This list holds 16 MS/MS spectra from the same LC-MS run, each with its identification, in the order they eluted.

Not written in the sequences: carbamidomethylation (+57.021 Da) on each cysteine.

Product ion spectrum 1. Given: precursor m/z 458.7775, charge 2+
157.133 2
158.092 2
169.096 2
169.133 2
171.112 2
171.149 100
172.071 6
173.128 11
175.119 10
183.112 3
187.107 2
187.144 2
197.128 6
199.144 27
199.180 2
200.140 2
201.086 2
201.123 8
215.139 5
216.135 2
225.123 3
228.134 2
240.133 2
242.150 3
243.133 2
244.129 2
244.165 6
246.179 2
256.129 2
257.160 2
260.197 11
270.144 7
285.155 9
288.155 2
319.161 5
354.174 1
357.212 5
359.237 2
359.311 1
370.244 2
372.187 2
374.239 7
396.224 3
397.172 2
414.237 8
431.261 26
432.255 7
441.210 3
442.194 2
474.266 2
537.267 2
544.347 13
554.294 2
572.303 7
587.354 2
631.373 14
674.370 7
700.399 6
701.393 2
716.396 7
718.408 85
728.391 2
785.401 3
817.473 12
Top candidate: VVSSIGNLK (confidence 99%)
Mass error: +1.7 ppm | Cleavages seen: 7 of 8
Interpreted peaks:
- 171.149: a2
- 718.408: y7
- 199.144: b2
- 431.261: y4
- 631.373: y6
- 544.347: y5
- 817.473: y8
- 173.128: SI-CO internal
- 260.197: y2
- 285.155: IGN internal
- 414.237: y4-NH3
- 201.123: SI internal
- 270.144: SSI-H2O internal
- 374.239: y3
- 172.071: GN internal
- 700.399: y7-H2O
- 357.212: y3-NH3
- 183.112: SI-H2O internal
- 372.187: SIGN internal
- 187.107: VS internal
- 228.134: NL internal
- 200.140: NL-CO internal
- 288.155: SSI internal
- 171.112: IG internal
- 169.096: VS-H2O internal
- 216.135: y4++

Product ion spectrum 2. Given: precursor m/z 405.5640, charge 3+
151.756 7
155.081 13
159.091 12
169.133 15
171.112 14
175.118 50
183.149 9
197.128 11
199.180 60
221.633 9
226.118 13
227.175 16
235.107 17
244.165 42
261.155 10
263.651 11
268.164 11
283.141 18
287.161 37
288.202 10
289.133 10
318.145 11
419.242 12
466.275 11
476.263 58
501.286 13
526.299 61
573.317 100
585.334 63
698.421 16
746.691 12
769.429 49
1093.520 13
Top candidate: LGM(ox)KPVPGIMR (confidence 99%)
Mass error: +2.2 ppm | Cleavages seen: 7 of 10
Interpreted peaks:
- 573.317: y5
- 476.263: y4
- 175.118: y1
- 769.429: y7
- 287.161: y5++
- 169.133: PV-CO internal
- 171.112: b2
- 155.081: PG internal
- 419.242: y3
- 268.164: PGI internal
- 197.128: PV internal
- 318.145: b3
- 289.133: y2-NH3

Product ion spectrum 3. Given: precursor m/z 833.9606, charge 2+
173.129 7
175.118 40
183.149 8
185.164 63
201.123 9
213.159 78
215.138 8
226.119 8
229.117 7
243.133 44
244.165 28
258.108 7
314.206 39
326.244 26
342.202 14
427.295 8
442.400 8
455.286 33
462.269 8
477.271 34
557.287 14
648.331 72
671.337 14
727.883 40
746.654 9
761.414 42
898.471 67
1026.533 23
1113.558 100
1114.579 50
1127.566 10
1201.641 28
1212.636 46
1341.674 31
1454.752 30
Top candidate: LVLEVSQHLGESTVR (confidence 99%)
Mass error: +1.0 ppm | Cleavages seen: 10 of 14
Interpreted peaks:
- 1113.558: y10
- 213.159: b2
- 648.331: y6
- 898.471: y8
- 185.164: a2
- 1212.636: y11
- 243.133: LE internal
- 761.414: y7
- 175.118: y1
- 727.883: y13++
- 455.286: b4
- 1341.674: y12
- 1454.752: y13
- 326.244: b3
- 1026.533: y9
- 557.287: y10++
- 342.202: VLE internal
- 671.337: y12++
- 201.123: TV internal
- 462.269: y4
- 215.138: LE-CO internal
- 173.129: TV-CO internal
- 229.117: EV internal

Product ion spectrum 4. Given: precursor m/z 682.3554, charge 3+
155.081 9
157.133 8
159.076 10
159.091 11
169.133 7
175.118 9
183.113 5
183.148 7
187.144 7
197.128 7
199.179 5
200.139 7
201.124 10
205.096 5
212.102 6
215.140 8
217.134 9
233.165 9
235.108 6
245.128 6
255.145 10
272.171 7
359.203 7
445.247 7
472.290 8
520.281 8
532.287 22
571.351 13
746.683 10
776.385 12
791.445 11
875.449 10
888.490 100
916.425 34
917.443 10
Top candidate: LKDISDEDIQPGYVLSPR (confidence 90%)
Mass error: -1.6 ppm | Cleavages seen: 8 of 17
Interpreted peaks:
- 888.490: y8
- 916.425: b8
- 571.351: y5
- 791.445: y7
- 201.124: IS internal
- 255.145: y2-NH3
- 175.118: y1
- 155.081: PG internal
- 472.290: y4
- 272.171: y2
- 359.203: y3
- 183.113: IS-H2O internal

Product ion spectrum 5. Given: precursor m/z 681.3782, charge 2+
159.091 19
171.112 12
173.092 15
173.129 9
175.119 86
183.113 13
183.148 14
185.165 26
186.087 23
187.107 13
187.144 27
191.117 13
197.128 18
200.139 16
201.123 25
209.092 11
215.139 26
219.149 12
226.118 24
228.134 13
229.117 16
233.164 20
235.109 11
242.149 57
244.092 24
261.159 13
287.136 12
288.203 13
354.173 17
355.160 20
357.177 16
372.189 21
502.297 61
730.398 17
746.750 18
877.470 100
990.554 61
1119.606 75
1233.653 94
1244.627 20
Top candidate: KNEIFLDVVER (confidence 99%)
Mass error: +5.0 ppm | Cleavages seen: 7 of 10
Interpreted peaks:
- 877.470: y7
- 1233.653: y10
- 175.119: y1
- 1119.606: y9
- 990.554: y8
- 502.297: y4
- 201.123: LD-CO internal
- 244.092: NE internal
- 226.118: b2-NH3
- 372.189: b3
- 233.164: IF-CO internal
- 355.160: b3-NH3
- 730.398: y6
- 354.173: b3-H2O
- 357.177: NEI internal
- 229.117: LD internal
- 261.159: IF internal
- 287.136: y2-NH3

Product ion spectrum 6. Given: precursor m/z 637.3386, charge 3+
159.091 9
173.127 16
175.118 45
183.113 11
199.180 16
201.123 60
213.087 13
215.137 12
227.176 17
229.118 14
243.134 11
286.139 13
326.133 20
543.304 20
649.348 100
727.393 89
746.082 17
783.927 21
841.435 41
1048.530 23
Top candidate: EVDIGVPDENGRLEVLR (confidence 90%)
Mass error: +1.8 ppm | Cleavages seen: 6 of 16
Interpreted peaks:
- 649.348: y11++
- 727.393: y13++
- 201.123: a2
- 175.118: y1
- 841.435: y15++
- 783.927: y14++
- 326.133: b3-H2O
- 543.304: y9++
- 229.118: b2
- 213.087: PD internal
- 286.139: DIG internal
- 215.137: LE-CO internal
- 243.134: LE internal

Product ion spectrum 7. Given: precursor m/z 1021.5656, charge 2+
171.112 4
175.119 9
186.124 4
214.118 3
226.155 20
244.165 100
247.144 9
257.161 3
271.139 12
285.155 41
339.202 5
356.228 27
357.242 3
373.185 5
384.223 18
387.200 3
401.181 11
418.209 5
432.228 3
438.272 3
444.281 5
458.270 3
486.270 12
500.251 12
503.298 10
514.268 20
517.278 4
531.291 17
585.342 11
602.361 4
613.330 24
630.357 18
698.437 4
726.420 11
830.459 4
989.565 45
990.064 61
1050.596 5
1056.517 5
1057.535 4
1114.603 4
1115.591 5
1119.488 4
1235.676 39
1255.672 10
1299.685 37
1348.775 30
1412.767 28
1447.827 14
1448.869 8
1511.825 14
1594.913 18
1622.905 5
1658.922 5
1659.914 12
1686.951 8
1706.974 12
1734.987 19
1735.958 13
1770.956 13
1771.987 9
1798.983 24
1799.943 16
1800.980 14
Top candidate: LGNVFVIGQGNRPM(ox)VSLPK (confidence 99%)
Mass error: +1.2 ppm | Cleavages seen: 10 of 18
Interpreted peaks:
- 244.165: y2
- 990.064: parent-CH4SO++ M+1
- 989.565: parent-CH4SO++
- 285.155: b3
- 1235.676: y12-CH4SO
- 1299.685: y12
- 1348.775: y13-CH4SO
- 1412.767: y13
- 356.228: a4
- 613.330: b6-NH3
- 514.268: b5-NH3
- 226.155: y2-H2O
- 630.357: b6
- 1594.913: y15-CH4SO
- 384.223: b4
- 531.291: b5
- 1511.825: y14
- 1447.827: y14-CH4SO
- 271.139: GNV internal
- 726.420: b7-NH3
- 1255.672: b12
- 503.298: a5
- 247.144: VF internal
- 444.281: y4
- 418.209: GNVF internal
- 1658.922: y15
- 186.124: NV-CO internal
- 602.361: a6
- 171.112: b2
- 1114.603: y10
- 214.118: NV internal
- 257.161: a3

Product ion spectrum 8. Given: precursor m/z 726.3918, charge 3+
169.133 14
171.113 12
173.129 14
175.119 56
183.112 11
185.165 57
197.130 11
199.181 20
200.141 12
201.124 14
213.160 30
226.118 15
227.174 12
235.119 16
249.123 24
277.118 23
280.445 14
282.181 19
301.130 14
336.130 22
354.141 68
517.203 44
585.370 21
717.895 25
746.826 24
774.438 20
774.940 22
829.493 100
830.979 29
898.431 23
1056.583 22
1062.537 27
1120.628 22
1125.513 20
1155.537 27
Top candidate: DTHYLIGSAVGPHPFPTIVR (confidence 90%)
Mass error: +4.9 ppm | Cleavages seen: 8 of 19
Interpreted peaks:
- 829.493: y7
- 354.141: b3
- 185.165: IV-CO internal
- 175.119: y1
- 517.203: b4
- 213.160: IV internal
- 830.979: y16++
- 717.895: y14++
- 1120.628: y10
- 774.940: y15++ M+1
- 336.130: b3-H2O
- 585.370: y5
- 774.438: y15++
- 199.181: LI-CO internal
- 235.119: PH internal
- 301.130: HY internal
- 227.174: LI internal
- 171.113: IG internal

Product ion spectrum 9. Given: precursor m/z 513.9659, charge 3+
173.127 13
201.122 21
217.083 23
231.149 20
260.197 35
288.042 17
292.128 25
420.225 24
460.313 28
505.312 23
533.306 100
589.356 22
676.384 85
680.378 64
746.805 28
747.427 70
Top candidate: KYQIFLASESLIK (confidence 99%)
Mass error: +3.3 ppm | Cleavages seen: 8 of 12
Interpreted peaks:
- 533.306: b4
- 676.384: y6
- 747.427: y7
- 680.378: b5
- 260.197: y2
- 460.313: y4
- 292.128: YQ internal
- 420.225: b3
- 217.083: SE internal
- 505.312: a4
- 589.356: y5
- 201.122: SL internal
- 173.127: SL-CO internal

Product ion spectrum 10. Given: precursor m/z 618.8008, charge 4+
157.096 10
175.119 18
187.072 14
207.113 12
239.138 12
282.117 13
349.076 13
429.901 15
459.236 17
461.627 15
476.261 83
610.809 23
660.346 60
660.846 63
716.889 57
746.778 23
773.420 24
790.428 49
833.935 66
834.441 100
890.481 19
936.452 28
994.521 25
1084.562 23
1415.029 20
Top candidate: GVESCCLSFIVQRPAYEPGFR (confidence 99%)
Mass error: +0.6 ppm | Cleavages seen: 10 of 20
Interpreted peaks:
- 834.441: y14++ M+1
- 476.261: y4
- 833.935: y14++
- 660.846: y11++ M+1
- 660.346: y11++
- 716.889: y12++
- 790.428: y13++
- 936.452: y8
- 610.809: y10++
- 890.481: y15++
- 175.119: y1
- 459.236: y4-NH3
- 157.096: b2

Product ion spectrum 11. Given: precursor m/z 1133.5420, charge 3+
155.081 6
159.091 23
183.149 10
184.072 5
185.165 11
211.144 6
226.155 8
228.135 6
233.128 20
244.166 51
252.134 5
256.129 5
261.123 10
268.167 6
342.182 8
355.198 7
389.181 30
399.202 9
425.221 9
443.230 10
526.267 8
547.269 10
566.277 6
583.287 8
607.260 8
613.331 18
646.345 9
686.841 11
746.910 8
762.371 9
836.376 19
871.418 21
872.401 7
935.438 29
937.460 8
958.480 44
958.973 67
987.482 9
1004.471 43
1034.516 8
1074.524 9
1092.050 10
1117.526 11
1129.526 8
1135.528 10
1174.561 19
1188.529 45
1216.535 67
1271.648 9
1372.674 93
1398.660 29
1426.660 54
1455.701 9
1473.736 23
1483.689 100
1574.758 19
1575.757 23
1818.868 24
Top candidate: LRLDDEEGGCAPLGPPFTTPTGIGWDVSSEPK (confidence 90%)
Mass error: -2.8 ppm | Cleavages seen: 14 of 31
Interpreted peaks:
- 1483.689: b14
- 1372.674: y13
- 1216.535: b11
- 1426.660: b13
- 244.166: y2
- 1188.529: a11
- 958.480: y18++
- 1004.471: y9
- 1398.660: a13
- 1818.868: y17
- 159.091: Imm-W
- 1473.736: y14
- 1575.757: y15 M+1
- 871.418: b7
- 1574.758: y15
- 1174.561: y11
- 613.331: b5
- 686.841: y13++
- 183.149: PL-CO internal
- 1092.050: y21++
- 443.230: PPFT internal
- 547.269: y5
- 646.345: y6
- 399.202: GPPF internal
- 1455.701: y14-H2O
- 342.182: PPF internal
- 1034.516: y20-H2O++
- 226.155: y2-H2O
- 355.198: y3-H2O
- 268.167: PLG internal
- 211.144: PL internal
- 228.135: GIG internal
- 155.081: GP internal
- 256.129: PTG internal
- 252.134: GPP internal

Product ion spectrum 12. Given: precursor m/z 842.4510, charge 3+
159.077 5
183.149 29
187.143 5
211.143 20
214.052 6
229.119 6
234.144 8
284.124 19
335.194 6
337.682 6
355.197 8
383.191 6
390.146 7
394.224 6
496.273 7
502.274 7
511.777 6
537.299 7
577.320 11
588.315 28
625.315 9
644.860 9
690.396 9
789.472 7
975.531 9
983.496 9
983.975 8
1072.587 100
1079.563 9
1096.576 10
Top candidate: LPPSVHVGLFSATM(ox)PADVLELTSK (confidence 90%)
Mass error: +2.6 ppm | Cleavages seen: 9 of 23
Interpreted peaks:
- 1072.587: y10
- 183.149: a2
- 211.143: b2
- 284.124: PAD internal
- 577.320: y5
- 644.860: b13-H2O++
- 625.315: PADVLE internal
- 975.531: y9
- 690.396: y6
- 234.144: y2
- 789.472: y7
- 496.273: PADVL internal
- 394.224: b8++
- 335.194: y3
- 383.191: PADV internal
- 159.077: SA internal

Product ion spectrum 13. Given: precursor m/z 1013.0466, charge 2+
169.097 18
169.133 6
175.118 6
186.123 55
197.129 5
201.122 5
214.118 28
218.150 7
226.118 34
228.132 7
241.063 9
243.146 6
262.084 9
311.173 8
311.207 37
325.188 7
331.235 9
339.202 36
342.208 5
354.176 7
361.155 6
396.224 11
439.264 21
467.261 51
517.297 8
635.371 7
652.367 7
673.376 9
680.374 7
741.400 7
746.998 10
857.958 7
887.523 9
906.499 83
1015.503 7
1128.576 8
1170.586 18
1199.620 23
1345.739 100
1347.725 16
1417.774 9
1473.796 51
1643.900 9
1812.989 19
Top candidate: NVPAGLGAPVFDKLEADLAK (confidence 90%)
Mass error: -7.7 ppm | Cleavages seen: 9 of 19
Interpreted peaks:
- 1345.739: y12
- 906.499: y18++
- 186.123: a2
- 467.261: PAGLGA internal
- 1473.796: y14
- 339.202: PAGL internal
- 226.118: PAG internal
- 214.118: b2
- 169.097: PA internal
- 396.224: PAGLG internal
- 1643.900: y16
- 887.523: y8
- 331.235: y3
- 673.376: y12++
- 517.297: y5
- 311.173: b3
- 218.150: y2
- 325.188: VPAG internal
- 680.374: b8
- 228.132: GLG internal
- 169.133: VP-CO internal
- 201.122: y2-NH3
- 197.129: VP internal

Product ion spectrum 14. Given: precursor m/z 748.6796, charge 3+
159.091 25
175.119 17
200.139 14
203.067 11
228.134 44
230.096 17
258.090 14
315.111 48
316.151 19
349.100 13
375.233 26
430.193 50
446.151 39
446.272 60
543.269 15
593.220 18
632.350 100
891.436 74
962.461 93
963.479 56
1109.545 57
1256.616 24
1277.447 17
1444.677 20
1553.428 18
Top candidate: SDINLPCGMFFAQDW(ox)ASLR (confidence 98%)
Mass error: +1.3 ppm | Cleavages seen: 12 of 18
Interpreted peaks:
- 962.461: y8
- 891.436: y7
- 446.272: y4
- 1109.545: y9
- 430.193: b4
- 315.111: PCG internal
- 228.134: IN internal
- 446.151: PCGM internal
- 375.233: y3
- 159.091: Imm-W
- 1256.616: y10
- 1444.677: y12
- 316.151: b3
- 593.220: PCGMF internal
- 230.096: PC-CO internal
- 175.119: y1
- 543.269: b5
- 258.090: PC internal
- 200.139: IN-CO internal
- 349.100: CGM internal
- 203.067: b2

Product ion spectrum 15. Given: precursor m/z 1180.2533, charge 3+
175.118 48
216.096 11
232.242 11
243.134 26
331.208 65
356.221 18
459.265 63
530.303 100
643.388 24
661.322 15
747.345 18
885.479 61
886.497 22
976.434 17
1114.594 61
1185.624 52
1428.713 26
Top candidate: LELAQFAELEAFSQFASDLDQATQNQLAQGVR (confidence 90%)
Mass error: +0.1 ppm | Cleavages seen: 11 of 31
Interpreted peaks:
- 530.303: y5
- 331.208: y3
- 459.265: y4
- 885.479: y8
- 1114.594: y10
- 1185.624: y11
- 175.118: y1
- 1428.713: y13
- 243.134: b2
- 643.388: y6
- 356.221: b3
- 216.096: SQ internal

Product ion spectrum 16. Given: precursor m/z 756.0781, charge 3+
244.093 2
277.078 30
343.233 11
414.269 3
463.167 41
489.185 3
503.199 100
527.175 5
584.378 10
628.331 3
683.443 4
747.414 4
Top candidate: TDIQGIIDQLEEDLVGLAPVK (confidence 90%)
Mass error: +0.9 ppm | Cleavages seen: 5 of 20
Interpreted peaks:
- 343.233: y3
- 584.378: y6
- 683.443: y7
- 628.331: b6
- 414.269: y4

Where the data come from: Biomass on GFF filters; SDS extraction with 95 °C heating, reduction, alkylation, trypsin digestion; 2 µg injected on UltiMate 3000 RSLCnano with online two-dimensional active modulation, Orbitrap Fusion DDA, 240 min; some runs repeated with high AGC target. The digestion used trypsin. Analysis was carried out on Orbitrap Fusion.